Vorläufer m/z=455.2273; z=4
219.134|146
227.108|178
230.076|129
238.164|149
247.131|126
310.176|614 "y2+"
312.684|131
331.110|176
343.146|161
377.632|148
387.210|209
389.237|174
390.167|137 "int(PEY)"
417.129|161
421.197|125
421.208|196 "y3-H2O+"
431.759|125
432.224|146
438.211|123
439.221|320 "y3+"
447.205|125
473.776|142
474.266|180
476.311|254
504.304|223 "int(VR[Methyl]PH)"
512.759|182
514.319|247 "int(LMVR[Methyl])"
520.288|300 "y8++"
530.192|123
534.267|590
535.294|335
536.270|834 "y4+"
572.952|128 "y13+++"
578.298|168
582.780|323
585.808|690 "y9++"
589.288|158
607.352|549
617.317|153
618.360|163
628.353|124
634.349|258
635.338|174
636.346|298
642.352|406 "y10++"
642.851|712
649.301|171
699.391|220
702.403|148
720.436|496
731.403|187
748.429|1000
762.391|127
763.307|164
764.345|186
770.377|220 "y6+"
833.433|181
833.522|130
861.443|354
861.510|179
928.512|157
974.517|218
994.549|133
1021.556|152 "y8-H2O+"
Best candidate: TC[Carbamidomethyl]C[Carbamidomethyl]LLMVR[Methyl]PHPEYK
Estimated probability: 0.85
Runners-up: something else (0.15)
Mass error: +0.8 ppm
Intensity explained: 28%
Measured neutral mass: 1816.880 Da
Residues whose order the peaks leave open: C2-L4, V7-R8, P9-H10, Y13-K14

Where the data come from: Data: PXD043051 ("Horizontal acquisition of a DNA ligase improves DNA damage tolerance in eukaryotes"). Organism of origin: Adineta vaga. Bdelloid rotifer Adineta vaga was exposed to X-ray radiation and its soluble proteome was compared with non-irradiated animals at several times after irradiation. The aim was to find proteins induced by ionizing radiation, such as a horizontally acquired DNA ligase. The sample: material: whole animal soluble protein extract. For digestion, trypsin was used. What were the spectra measured on? timsTOF Pro.